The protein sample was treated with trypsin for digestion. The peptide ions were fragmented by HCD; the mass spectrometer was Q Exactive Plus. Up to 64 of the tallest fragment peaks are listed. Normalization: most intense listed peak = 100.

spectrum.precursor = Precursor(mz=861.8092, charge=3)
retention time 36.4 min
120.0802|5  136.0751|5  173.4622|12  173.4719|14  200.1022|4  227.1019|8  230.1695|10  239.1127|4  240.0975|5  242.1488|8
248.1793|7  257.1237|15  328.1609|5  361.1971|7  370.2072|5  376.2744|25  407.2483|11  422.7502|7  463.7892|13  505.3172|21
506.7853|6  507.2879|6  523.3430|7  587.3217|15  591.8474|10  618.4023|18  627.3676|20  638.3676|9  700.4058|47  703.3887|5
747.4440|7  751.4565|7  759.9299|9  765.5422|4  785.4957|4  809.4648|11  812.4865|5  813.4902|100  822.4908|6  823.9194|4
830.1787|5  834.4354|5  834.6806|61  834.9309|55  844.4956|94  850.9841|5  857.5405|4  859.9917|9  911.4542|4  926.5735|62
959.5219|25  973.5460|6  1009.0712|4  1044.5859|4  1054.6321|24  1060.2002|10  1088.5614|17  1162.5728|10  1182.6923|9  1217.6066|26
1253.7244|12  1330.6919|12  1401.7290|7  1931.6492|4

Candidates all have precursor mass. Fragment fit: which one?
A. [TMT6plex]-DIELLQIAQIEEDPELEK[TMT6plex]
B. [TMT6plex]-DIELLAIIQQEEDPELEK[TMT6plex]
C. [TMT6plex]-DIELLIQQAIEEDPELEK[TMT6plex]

The peptide is [TMT6plex]-DIELLIQQAIEEDPELEK[TMT6plex] (C).

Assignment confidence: 99%
What each peak is: [(200.1022, "internal QA"), (227.1019, "internal PE"), (230.1695, "whole tag"), (242.1488, "internal IQ"), (257.1237, "internal QQ"), (328.1609, "internal QQA"), (370.2072, "internal IQQ"), (376.2744, "y1"), (422.7502, "y5^2"), (505.3172, "y2"), (587.3217, "b3"), (618.4023, "y3"), (700.4058, "b4"), (747.4440, "y4"), (785.4957, "a5"), (813.4902, "b5"), (844.4956, "y5"), (926.5735, "b6"), (959.5219, "y6"), (1054.6321, "b7"), (1088.5614, "y7"), (1182.6923, "b8"), (1217.6066, "y8"), (1253.7244, "b9"), (1330.6919, "y9"), (1401.7290, "y10")]